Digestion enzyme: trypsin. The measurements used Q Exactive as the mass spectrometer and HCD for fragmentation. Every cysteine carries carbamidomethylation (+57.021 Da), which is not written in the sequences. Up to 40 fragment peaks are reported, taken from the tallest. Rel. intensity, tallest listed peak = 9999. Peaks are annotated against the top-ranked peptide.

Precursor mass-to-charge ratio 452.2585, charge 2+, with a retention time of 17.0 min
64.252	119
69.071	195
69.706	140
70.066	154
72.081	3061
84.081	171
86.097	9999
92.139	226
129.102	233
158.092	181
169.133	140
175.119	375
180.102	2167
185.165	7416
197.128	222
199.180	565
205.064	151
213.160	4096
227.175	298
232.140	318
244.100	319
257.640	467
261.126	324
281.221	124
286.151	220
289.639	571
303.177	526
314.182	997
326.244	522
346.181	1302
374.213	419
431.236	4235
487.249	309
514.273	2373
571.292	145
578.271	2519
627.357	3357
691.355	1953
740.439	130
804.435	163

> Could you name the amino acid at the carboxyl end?
Residue: arginine (R).

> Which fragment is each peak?
175.119 (y1+), 232.140 (y2+), 303.177 (y3+), 374.213 (y4+), 431.236 (y5+), 578.271 (y6+), 289.639 (y6++), 691.355 (y7+), 346.181 (y7++), 804.435 (y8+), 213.160 (b2+), 326.244 (b3+), 158.092 (y1-NH3+), 286.151 (y3-NH3+), 514.273 (y6-CH4SO+), 257.640 (y6-CH4SO++), 627.357 (y7-CH4SO+), 314.182 (y7-CH4SO++), 740.439 (y8-CH4SO+), 185.165 (a2+), 199.180 (int. II-CO), 205.064 (int. M[+15.9949]G), 227.175 (int. II), 261.126 (int. IM[+15.9949]), 72.081 (imm(V)), 86.097 (imm(L/I))

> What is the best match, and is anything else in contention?
VIIM[+15.9949]GAAGR - very strong, 99%

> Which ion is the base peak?
The ion imm(L/I) gives the peak at m/z 86.097; it corresponds to the immonium ion of leucine or isoleucine.